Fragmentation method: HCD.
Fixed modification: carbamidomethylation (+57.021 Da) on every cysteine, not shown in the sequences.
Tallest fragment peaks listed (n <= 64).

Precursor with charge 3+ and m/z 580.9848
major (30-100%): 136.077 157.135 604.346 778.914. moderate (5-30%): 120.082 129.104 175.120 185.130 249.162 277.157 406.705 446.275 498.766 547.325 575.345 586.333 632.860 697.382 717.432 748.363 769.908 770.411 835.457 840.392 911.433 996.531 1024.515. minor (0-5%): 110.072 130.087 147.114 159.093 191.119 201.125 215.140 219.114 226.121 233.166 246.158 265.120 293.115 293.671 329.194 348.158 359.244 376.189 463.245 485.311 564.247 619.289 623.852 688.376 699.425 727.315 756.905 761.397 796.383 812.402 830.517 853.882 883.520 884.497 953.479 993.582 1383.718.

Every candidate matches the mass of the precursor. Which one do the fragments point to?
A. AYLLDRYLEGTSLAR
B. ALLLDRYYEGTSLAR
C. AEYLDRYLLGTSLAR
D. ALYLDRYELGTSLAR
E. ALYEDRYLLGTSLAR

Result: E, ALYEDRYLLGTSLAR. Matched b and y ion counts: 8 for A, 9 for B, 15 for C, 12 for D and 18 for E.

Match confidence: secure
Fragment assignments:
imm. Y: 136.08
a2: 157.14
y1: 175.12
b2: 185.13
SL internal: 201.13
y2: 246.16
LY-CO internal: 249.16
YE-CO internal: 265.12
LY internal: 277.16
YE internal: 293.12
y6-H2O++: 293.67
y3: 359.24
y4: 446.28
y5: 547.33
YEDR internal: 564.25
y10++: 575.35
y6-H2O: 586.33
y6: 604.35
y11-H2O++: 623.85
y11++: 632.86
y12-H2O++: 688.38
y12++: 697.38
y7-H2O: 699.43
y7: 717.43
b6: 748.36
y13-H2O++: 769.91
y13-H2O++ M+1: 770.41
y13++: 778.91
y8: 830.52
y14++: 835.46
b7: 911.43
y9: 993.58
b8: 1024.52